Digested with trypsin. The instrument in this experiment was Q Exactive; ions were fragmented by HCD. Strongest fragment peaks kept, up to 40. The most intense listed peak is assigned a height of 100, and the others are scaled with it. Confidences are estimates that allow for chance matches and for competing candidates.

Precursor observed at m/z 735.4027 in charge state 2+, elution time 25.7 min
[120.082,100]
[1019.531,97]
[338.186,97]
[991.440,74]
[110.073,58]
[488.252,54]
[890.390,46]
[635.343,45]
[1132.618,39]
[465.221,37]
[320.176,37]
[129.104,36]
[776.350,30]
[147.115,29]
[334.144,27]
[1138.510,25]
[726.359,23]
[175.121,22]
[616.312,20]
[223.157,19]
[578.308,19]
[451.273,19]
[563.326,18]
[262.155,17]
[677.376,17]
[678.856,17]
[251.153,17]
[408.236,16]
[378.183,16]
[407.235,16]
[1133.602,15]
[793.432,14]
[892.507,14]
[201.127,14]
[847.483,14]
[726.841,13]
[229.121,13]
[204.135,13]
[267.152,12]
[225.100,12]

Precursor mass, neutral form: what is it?
Computed: 1468.791 Da. Method: (m/z − 1.00728) × 2.

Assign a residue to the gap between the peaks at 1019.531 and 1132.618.
Here the gap is 113.087, a match for leucine or isoleucine (L/I) with its residue mass of 113.084.

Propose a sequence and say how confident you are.
LSHIGDAVVISC(cam)AK [0.99]

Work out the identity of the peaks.
110.073: imm(H); 129.104: y1-H2O; 147.115: y1; 201.127: b2; 223.157: internal HI-CO; 225.100: internal SH; 251.153: internal HI; 320.176: b3-H2O; 338.186: b3; 378.183: y3; 451.273: b4; 465.221: y4; 578.308: y5; 635.343: y12(2+); 677.376: y6; 678.856: y13(2+); 793.432: b8; 847.483: y8; 892.507: b9; 1019.531: y10; 1132.618: y11

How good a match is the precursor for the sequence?
The expected m/z is 735.3927, making the error +13.6 ppm.

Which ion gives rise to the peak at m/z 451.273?
m/z 451.273: b4, the first 4 residues (LSHI), charge 1+.

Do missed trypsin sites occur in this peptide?
Missed sites: 0.

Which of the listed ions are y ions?
y1, y3, y4, y5, y6, y8, y10, y11, y12 and y13.